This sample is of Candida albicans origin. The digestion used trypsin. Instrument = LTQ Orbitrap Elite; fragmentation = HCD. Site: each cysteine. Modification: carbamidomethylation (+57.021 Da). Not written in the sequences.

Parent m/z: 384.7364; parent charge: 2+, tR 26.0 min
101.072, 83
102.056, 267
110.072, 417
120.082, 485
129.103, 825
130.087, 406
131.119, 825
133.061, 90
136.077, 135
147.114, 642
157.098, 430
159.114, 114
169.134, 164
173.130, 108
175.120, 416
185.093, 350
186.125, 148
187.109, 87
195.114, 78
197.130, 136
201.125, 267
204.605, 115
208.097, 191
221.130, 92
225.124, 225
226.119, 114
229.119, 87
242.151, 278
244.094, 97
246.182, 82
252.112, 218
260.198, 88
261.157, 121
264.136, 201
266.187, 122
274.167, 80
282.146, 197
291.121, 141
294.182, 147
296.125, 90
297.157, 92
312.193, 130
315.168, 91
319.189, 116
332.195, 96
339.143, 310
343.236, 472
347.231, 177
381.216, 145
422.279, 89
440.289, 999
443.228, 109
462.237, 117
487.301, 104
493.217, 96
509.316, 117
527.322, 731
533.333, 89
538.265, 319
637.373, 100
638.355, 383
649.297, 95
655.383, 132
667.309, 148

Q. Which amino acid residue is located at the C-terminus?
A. K, that is, lysine.

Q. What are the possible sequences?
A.
- LQSPPVK (99%)

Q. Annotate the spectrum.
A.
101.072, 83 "Imm-Q"
102.056, 267 "unassigned"
110.072, 417 "unassigned"
120.082, 485 "unassigned"
129.103, 825 "y1-H2O+"
130.087, 406 "y1-NH3+"
131.119, 825 "unassigned"
133.061, 90 "unassigned"
136.077, 135 "unassigned"
147.114, 642 "y1+"
157.098, 430 "unassigned"
159.114, 114 "unassigned"
169.134, 164 "unassigned"
173.130, 108 "unassigned"
175.120, 416 "unassigned"
185.093, 350 "unassigned"
186.125, 148 "unassigned"
187.109, 87 "unassigned"
195.114, 78 "unassigned"
197.130, 136 "unassigned"
201.125, 267 "unassigned"
204.605, 115 "unassigned"
208.097, 191 "unassigned"
221.130, 92 "unassigned"
225.124, 225 "b2-NH3+"
226.119, 114 "unassigned"
229.119, 87 "unassigned"
242.151, 278 "b2+"
244.094, 97 "unassigned"
246.182, 82 "y2+"
252.112, 218 "unassigned"
260.198, 88 "unassigned"
261.157, 121 "unassigned"
264.136, 201 "int(SPP-H2O)"
266.187, 122 "unassigned"
274.167, 80 "unassigned"
282.146, 197 "int(SPP)"
291.121, 141 "unassigned"
294.182, 147 "int(PPV)"
296.125, 90 "unassigned"
297.157, 92 "unassigned"
312.193, 130 "unassigned"
315.168, 91 "unassigned"
319.189, 116 "y6-H2O++"
332.195, 96 "unassigned"
339.143, 310 "unassigned"
343.236, 472 "y3+"
347.231, 177 "unassigned"
381.216, 145 "int(SPPV)"
422.279, 89 "y4-H2O+"
440.289, 999 "y4+"
443.228, 109 "unassigned"
462.237, 117 "unassigned"
487.301, 104 "unassigned"
493.217, 96 "unassigned"
509.316, 117 "y5-H2O+"
527.322, 731 "y5+"
533.333, 89 "unassigned"
538.265, 319 "unassigned"
637.373, 100 "y6-H2O+"
638.355, 383 "y6-NH3+"
649.297, 95 "unassigned"
655.383, 132 "y6+"
667.309, 148 "unassigned"

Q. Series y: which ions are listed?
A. y1, y2, y3, y4, y5 and y6.

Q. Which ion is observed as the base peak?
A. The ion at m/z 440.289 is y4+, corresponding to the last 4 residues (PPVK), charge 1+.

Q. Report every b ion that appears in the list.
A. b2.

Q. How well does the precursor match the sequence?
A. The error is +5.3 ppm relative to the theoretical m/z of 384.7343.